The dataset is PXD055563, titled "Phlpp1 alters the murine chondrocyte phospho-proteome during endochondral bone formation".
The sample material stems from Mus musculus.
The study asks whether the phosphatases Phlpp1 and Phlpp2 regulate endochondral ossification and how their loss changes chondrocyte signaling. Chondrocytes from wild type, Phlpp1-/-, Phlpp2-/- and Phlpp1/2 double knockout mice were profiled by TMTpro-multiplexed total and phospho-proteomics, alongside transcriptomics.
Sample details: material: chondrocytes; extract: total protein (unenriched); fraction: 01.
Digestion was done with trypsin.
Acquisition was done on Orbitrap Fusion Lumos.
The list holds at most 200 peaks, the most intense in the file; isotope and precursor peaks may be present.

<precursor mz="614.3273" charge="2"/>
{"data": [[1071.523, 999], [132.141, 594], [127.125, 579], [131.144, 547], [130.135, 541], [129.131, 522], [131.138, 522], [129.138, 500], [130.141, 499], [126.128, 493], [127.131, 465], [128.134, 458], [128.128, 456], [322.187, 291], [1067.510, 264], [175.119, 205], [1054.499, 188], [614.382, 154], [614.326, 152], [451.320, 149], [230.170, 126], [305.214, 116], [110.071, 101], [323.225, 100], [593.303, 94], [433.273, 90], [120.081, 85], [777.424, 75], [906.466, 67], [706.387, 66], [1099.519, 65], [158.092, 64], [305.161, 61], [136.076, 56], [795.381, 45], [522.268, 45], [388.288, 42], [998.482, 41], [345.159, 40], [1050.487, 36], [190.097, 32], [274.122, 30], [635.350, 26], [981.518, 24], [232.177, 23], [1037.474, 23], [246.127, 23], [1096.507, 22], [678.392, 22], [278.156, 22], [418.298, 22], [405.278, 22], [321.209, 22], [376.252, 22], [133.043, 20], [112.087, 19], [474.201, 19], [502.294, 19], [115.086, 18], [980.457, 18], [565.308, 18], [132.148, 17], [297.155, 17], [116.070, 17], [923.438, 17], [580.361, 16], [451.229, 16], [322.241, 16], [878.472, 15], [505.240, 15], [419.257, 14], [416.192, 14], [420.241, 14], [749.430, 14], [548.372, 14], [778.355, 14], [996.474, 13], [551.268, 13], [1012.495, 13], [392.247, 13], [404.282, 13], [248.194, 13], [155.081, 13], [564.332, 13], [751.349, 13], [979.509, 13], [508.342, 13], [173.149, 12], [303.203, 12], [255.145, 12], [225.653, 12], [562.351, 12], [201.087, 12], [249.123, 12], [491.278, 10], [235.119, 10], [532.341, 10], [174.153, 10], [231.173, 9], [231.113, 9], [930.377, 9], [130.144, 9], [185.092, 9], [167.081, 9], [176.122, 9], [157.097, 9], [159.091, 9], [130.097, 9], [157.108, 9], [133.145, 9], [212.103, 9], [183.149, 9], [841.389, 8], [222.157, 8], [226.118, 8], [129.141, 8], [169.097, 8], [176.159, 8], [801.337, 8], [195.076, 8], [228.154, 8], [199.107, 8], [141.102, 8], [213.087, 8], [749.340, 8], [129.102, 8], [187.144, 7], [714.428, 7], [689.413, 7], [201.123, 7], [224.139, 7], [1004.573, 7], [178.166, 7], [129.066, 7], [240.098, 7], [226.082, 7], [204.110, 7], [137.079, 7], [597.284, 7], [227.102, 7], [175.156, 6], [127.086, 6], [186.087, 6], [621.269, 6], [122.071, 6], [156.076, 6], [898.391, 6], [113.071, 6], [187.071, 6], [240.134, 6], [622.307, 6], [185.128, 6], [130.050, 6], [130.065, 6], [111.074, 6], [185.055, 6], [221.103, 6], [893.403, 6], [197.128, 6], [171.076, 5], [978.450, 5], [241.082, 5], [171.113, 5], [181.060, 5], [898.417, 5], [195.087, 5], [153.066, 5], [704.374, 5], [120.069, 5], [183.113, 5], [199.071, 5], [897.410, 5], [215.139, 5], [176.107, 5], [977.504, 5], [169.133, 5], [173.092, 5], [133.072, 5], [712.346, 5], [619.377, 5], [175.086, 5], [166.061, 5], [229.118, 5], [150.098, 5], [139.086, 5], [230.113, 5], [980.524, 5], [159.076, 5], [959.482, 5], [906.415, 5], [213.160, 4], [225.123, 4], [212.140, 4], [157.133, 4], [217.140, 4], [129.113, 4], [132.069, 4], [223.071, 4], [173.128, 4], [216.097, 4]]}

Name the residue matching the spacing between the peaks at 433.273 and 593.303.
The interval measures 160.030 and matches cysteine (C) with carbamidomethylation, residue mass 160.031.

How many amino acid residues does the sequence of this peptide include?
Number of residues: 7.

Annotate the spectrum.
m/z 175.12: y1
m/z 322.19: y2
m/z 451.23: y3
m/z 522.27: y4
m/z 635.35: y5
m/z 795.38: y6
m/z 433.27: b1
m/z 593.30: b2
m/z 706.39: b3
m/z 777.42: b4
m/z 906.47: b5
m/z 157.11: y1-H2O
m/z 158.09: y1-NH3
m/z 305.16: y2-NH3
m/z 505.24: y4-NH3
m/z 778.36: y6-NH3
m/z 405.28: a1
m/z 565.31: a2
m/z 678.39: a3
m/z 749.43: a4
m/z 878.47: a5
m/z 614.33: precursor++
m/z 345.16: internal C[Carbamidomethyl]LA
m/z 474.20: internal C[Carbamidomethyl]LAE
m/z 112.09: Imm-R-NH3
m/z 120.08: Imm-F
m/z 129.11: Imm-R
m/z 133.04: Imm-C(cam)
m/z 305.21: whole tag
m/z 126.13: reporter
m/z 127.13: reporter
m/z 127.13: reporter
m/z 128.13: reporter
m/z 128.13: reporter
m/z 129.13: reporter
m/z 129.14: reporter
m/z 129.14: reporter
m/z 130.14: reporter
m/z 130.14: reporter
m/z 130.14: reporter
m/z 131.14: reporter
m/z 131.14: reporter
m/z 132.14: reporter
m/z 132.15: reporter
m/z 133.15: reporter
m/z 176.12: y1 isotope

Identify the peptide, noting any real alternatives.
{"[TMTpro]-QC[Carbamidomethyl]LAEFR": "very strong"}

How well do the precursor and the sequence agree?
The m/z should be 614.3274 in theory, so the error is -0.2 ppm.